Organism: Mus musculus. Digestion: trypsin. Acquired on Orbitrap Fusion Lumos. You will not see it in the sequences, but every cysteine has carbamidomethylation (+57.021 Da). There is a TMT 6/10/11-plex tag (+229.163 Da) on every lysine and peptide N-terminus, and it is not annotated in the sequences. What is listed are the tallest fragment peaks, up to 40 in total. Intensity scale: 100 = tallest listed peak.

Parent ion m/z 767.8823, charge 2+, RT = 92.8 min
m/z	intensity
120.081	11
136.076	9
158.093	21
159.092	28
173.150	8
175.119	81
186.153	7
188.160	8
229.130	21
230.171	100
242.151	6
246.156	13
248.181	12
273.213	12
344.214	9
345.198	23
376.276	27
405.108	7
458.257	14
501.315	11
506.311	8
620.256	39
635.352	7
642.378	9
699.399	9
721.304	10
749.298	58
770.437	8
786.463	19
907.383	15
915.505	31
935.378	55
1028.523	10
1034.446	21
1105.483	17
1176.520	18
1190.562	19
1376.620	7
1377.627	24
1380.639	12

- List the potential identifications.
  1. DCDEWVAAIAR: confident, 99%

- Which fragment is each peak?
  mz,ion
175.119,y(1)
246.156,y(2)
501.315,y(5)
786.463,y(7)
915.505,y(8)
458.257,y(8)++
1190.562,y(10)
345.198,b(1)
620.256,b(3)
749.298,b(4)
935.378,b(5)
1034.446,b(6)
1105.483,b(7)
1176.520,b(8)
158.093,y(1)-NH3
229.130,y(2)-NH3
721.304,a(4)
907.383,a(5)
242.151,internal VAA
405.108,internal CDE
159.092,immonium W
230.171,cleaved tag
Further peaks fit a co-eluting peptide: NNLAGAEELFAR (2+, m/z 767.42): y(4) 506.311, y(5) 635.352, b(4) 642.378, b(5) 699.399, b(6) 770.437, b(8) 1028.523